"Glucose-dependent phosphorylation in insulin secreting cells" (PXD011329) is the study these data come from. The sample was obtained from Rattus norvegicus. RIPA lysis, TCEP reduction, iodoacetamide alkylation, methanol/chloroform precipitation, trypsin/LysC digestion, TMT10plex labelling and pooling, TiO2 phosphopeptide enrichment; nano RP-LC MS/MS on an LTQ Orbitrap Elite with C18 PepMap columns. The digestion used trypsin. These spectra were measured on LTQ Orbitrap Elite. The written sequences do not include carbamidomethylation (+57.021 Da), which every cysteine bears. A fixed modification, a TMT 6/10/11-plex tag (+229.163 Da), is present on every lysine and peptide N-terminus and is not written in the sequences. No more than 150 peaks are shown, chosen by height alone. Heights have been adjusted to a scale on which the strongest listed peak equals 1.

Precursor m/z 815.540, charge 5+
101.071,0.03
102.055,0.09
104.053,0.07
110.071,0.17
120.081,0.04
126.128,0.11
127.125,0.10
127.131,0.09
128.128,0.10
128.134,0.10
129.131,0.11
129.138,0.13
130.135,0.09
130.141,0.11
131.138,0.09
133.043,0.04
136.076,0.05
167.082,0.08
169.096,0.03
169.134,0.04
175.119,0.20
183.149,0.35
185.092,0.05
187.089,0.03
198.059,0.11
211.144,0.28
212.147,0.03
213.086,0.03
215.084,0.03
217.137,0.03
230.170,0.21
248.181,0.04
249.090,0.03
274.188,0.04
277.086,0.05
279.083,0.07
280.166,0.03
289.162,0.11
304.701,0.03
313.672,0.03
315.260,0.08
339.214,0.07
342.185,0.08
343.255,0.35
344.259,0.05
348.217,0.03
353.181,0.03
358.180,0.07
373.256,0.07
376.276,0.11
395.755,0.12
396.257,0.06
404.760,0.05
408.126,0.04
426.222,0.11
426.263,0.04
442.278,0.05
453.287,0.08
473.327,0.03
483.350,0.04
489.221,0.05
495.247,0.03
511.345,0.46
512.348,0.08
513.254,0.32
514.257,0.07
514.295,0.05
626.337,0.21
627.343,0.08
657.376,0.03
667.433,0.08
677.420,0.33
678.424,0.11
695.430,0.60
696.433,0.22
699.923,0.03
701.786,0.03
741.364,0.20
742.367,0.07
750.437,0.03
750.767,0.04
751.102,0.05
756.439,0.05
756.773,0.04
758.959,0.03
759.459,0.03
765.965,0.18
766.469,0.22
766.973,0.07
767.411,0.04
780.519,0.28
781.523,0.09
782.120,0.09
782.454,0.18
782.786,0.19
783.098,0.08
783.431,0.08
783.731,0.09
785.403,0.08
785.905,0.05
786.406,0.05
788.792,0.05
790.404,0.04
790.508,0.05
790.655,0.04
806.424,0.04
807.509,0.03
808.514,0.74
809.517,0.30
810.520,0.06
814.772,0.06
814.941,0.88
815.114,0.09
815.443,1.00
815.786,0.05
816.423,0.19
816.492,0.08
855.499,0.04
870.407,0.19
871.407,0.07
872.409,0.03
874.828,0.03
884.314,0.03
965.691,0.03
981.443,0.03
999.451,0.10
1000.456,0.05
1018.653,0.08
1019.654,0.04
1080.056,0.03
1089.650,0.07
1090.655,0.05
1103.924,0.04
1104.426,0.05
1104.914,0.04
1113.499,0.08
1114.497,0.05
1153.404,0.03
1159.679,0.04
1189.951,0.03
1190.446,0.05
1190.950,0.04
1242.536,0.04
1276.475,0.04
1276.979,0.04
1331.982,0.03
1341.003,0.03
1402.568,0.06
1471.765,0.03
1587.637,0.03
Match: LPAPSLPLM[+15.9949]MEGNGN[+0.9840]GHEHCS[+79.9663]DCENEEDISHNR via the M+1 peak, low, 60% or LPAPSLPLM[+15.9949]MEGN[+0.9840]GNGHEHCS[+79.9663]DCENEEDISHNR via the M+1 peak, very low, 20% or other, very low, 20%
Precursor neutral mass: 4072.664 Da (M+1 peak)
Fragment ions for the first candidate:
102.055  E immonium
104.053  M immonium
110.071  H immonium
126.128  reporter
127.125  reporter
127.131  reporter
128.128  reporter
128.134  reporter
129.131  reporter
129.138  reporter
130.135  reporter
130.141  reporter
131.138  reporter
133.043  C(cam) immonium
167.082  int. PS-H2O
169.096  int. PA
175.119  y1
183.149  int. LP-CO
185.092  int. PS
211.144  int. LP
212.147  int. LP+i
230.170  tag ion
279.083  int. M[+15.9949]M
289.162  y2
313.672  y5^2
315.260  a1
343.255  b1
344.259  b1+i
353.181  int. PAPS
358.180  int. PLM[+15.9949]
408.126  int. M[+15.9949]ME
426.222  y3
483.350  a3
489.221  int. PLM[+15.9949]M
495.247  y4-H2O
511.345  b3
512.348  b3+i
513.254  y4
514.257  y4+i
626.337  y5
627.343  y5+i
667.433  a5
677.420  b5-H2O
678.424  b5-H2O+i
695.430  b5
696.433  b5+i
701.786  y11^2
741.364  y6
742.367  y6+i
780.519  a6
781.523  a6+i
790.508  b6-H2O
808.514  b6
809.517  b6+i
810.520  b6+2i
870.407  y7
871.407  y7+i
872.409  y7+2i
981.443  y8-H2O
999.451  y8
1000.456  y8+i
1018.653  b8
1019.654  b8+i
1103.924  y18-H3PO4^2
1104.426  y18-H3PO4^2+i
1113.499  y9
1114.497  y9+i
1189.951  y20-H3PO4^2
1190.446  y20-H3PO4^2+i
1190.950  y20-H3PO4^2+2i
1242.536  y10
1402.568  y11